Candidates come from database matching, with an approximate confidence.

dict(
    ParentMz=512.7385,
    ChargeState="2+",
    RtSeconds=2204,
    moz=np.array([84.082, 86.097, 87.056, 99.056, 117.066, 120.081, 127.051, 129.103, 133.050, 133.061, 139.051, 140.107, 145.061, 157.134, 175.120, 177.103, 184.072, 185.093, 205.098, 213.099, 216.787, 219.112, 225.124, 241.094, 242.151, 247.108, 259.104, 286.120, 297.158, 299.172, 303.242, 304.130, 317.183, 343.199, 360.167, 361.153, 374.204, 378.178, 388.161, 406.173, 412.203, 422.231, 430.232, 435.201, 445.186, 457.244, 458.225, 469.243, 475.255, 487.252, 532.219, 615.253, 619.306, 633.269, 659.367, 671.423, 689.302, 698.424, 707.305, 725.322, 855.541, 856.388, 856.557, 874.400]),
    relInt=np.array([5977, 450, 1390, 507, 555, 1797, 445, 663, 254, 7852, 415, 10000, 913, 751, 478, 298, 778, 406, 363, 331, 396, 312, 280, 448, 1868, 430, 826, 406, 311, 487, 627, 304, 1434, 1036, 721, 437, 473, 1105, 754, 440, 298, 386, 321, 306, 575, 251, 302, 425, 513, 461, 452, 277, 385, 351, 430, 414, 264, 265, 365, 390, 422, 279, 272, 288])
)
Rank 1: GSGGFGSTGK[Propionyl]N 0.90
PTMs: propionylation on K10
Calculated monoisotopic mass: 1023.4621 Da
Matched intensity: 43%
Cleavages seen: 8 of 10
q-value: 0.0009
Protein match: Deoxyuridine 5'-triphosphate nucleotidohydrolase, mitochondrial (DUT, P33316)
Protein positions: 242-252
Neutral mass: 1023.462 Da
Interpreted peaks:
- 87.056: immonium N
- 117.066: a2
- 120.081: immonium F
- 127.051: b2-H2O
- 133.061: y1
- 145.061: b2
- 184.072: b3-H2O
- 241.094: b4-H2O
- 259.104: b4
- 299.172: y2-H2O
- 317.183: y2
- 343.199: int. TGK[Propionyl]
- 374.204: y3
- 378.178: a5
- 388.161: b5-H2O
- 406.173: b5
- 412.203: y8 2+
- 430.232: int. STGK[Propionyl]
- 445.186: b6-H2O
- 457.244: y4-H2O
- 458.225: y4-NH3
- 475.255: y4
- 532.219: b7-H2O
- 619.306: y6
- 633.269: b8-H2O

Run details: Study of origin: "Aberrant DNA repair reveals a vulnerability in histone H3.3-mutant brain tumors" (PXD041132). The sample was sourced from Homo sapiens. The study asks how pediatric glioma histone H3.3 mutations (K27M, G34R, G34V) affect histone modifications alongside aberrant DNA repair. U2OS cells expressing SNAP-tagged wild-type or mutant H3.3 were extracted, and histone bands were profiled for post-translational modifications by label-free LC-MS/MS, with solvent blanks included. The sample: strain: U2OS; material: cells (histone gel bands from total extract). Enzymatic digestion was performed using trypsin. Acquired on Q Exactive HF with HCD.